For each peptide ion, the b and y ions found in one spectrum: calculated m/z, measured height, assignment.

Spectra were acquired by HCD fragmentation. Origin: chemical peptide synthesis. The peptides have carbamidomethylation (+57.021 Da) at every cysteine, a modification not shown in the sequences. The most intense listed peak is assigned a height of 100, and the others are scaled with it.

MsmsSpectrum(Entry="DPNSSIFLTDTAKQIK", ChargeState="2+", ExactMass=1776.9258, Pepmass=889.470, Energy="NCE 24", data={147.113: (4, "y1"), 213.087: (1, "b2"), 260.197: (3, "y2"), 327.130: (2, "b3"), 388.255: (4, "y3"), 414.162: (7, "b4"), 501.194: (5, "b5"), 516.350: (3, "y4"), 587.388: (2, "y5"), 614.278: (8, "b6"), 682.893: (2, "y12^2"), 688.435: (7, "y6"), 726.409: (4, "y13^2"), 759.875: (4, "b14^2"), 761.346: (8, "b7"), 783.430: (11, "y14^2"), 803.462: (6, "y7"), 816.417: (4, "b15^2"), 831.957: (100, "y15^2"), 874.430: (8, "b8"), 904.510: (16, "y8"), 975.478: (3, "b9"), 1017.594: (10, "y9"), 1090.505: (2, "b10"), 1164.662: (20, "y10"), 1277.746: (5, "y11"), 1364.778: (5, "y12"), 1451.810: (2, "y13"), 1518.743: (2, "b14"), 1631.828: (2, "b15")})

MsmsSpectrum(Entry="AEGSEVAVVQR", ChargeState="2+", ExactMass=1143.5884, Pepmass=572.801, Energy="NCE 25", data={175.119: (9, "y1"), 201.087: (60, "b2"), 258.108: (16, "b3"), 303.178: (17, "y2"), 345.140: (12, "b4"), 400.735: (1, "y7^2"), 402.246: (43, "y3"), 472.762: (4, "y9^2"), 474.183: (13, "b5"), 501.314: (36, "y4"), 537.283: (5, "y10^2"), 572.352: (100, "y5"), 573.251: (13, "b6"), 644.289: (8, "b7"), 671.420: (45, "y6"), 743.357: (6, "b8"), 800.462: (22, "y7"), 842.425: (2, "b9"), 887.495: (10, "y8"), 944.516: (55, "y9")})

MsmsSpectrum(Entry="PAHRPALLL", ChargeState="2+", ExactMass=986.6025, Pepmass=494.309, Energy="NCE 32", data={132.102: (47, "y1"), 169.097: (17, "b2"), 245.186: (25, "y2"), 315.677: (35, "b6^2"), 372.219: (75, "b7^2"), 410.264: (17, "y7^2"), 428.761: (32, "b8^2"), 445.782: (6, "y8^2"), 462.257: (20, "b4"), 526.360: (6, "y5"), 630.347: (21, "b6"), 682.461: (19, "y6"), 743.431: (100, "b7"), 819.520: (43, "y7"), 856.515: (23, "b8"), 890.557: (29, "y8")})

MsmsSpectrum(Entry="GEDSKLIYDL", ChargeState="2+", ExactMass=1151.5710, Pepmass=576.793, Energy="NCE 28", data={132.102: (66, "y1"), 187.071: (62, "b2"), 247.129: (100, "y2"), 302.098: (13, "b3"), 389.130: (12, "b4"), 410.192: (26, "y3"), 453.732: (1, "b8^2"), 511.245: (4, "b9^2"), 517.225: (16, "b5"), 523.276: (3, "y4"), 630.309: (50, "b6"), 636.360: (2, "y5"), 743.393: (85, "b7"), 764.455: (9, "y6"), 851.487: (15, "y7"), 906.457: (45, "b8"), 966.514: (46, "y8"), 1021.484: (51, "b9")})

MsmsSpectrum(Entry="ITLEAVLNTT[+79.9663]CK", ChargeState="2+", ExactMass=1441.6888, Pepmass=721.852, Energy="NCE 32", data={147.113: (34, "y1"), 215.139: (100, "b2"), 307.143: (21, "y2"), 328.223: (4, "b3"), 457.266: (14, "b4"), 488.157: (7, "y3"), 528.303: (14, "b5"), 589.205: (12, "y4"), 627.371: (34, "b6"), 703.248: (33, "y5"), 816.332: (71, "y6"), 915.401: (50, "y7"), 986.438: (71, "y8"), 1115.480: (39, "y9"), 1228.564: (36, "y10"), 1329.612: (15, "y11")})

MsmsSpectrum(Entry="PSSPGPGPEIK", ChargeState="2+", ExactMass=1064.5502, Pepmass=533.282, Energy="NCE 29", data={147.113: (12, "y1"), 185.092: (44, "b2"), 260.197: (13, "y2"), 272.124: (25, "b3"), 320.687: (10, "y6^2"), 349.198: (3, "y7^2"), 369.177: (2, "b4"), 397.724: (49, "y8^2"), 426.198: (2, "b5"), 484.756: (1, "y10^2"), 486.292: (4, "y4"), 543.314: (3, "y5"), 640.366: (26, "y6"), 697.388: (30, "y7"), 794.441: (100, "y8"), 806.368: (10, "b9"), 881.473: (64, "y9"), 919.452: (7, "b10")})

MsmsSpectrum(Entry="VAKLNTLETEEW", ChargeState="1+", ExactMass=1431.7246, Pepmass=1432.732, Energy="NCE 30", data={205.097: (9, "y1"), 299.208: (34, "b3"), 334.140: (11, "y2"), 412.292: (98, "b4"), 526.335: (64, "b5"), 564.230: (8, "y4"), 627.382: (92, "b6"), 740.466: (90, "b7"), 869.509: (90, "b8"), 970.557: (44, "b9"), 1099.599: (69, "b10"), 1228.642: (100, "b11"), 1262.626: (30, "y10")})

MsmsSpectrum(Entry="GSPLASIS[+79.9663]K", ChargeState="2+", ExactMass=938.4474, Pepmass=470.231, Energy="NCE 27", data={145.061: (43, "b2"), 147.113: (10, "y1"), 242.114: (14, "b3"), 314.111: (5, "y2"), 355.198: (9, "b4"), 398.204: (100, "y7^2"), 426.235: (10, "b5"), 441.720: (4, "y8^2"), 514.227: (21, "y4"), 585.264: (53, "y5"), 698.348: (16, "y6"), 795.401: (59, "y7")})

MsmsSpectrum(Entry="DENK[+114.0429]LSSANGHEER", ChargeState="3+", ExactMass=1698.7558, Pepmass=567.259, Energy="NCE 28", data={175.119: (18, "y1"), 245.077: (80, "b2"), 285.635: (35, "y4^2"), 301.132: (2, "b4^2"), 304.162: (30, "y2"), 314.146: (100, "y5^2"), 357.674: (4, "b5^2"), 359.120: (19, "b3"), 401.190: (4, "b6^2"), 433.204: (34, "y3"), 444.707: (4, "b7^2"), 480.225: (17, "b8^2"), 493.718: (6, "y9^2"), 570.263: (34, "y4"), 601.258: (68, "b4"), 627.284: (50, "y5"), 671.329: (4, "y11^2"), 714.342: (49, "b5"), 728.350: (3, "y12^2"), 741.327: (4, "y6"), 801.374: (17, "b6"), 888.406: (11, "b7"), 959.443: (8, "b8")})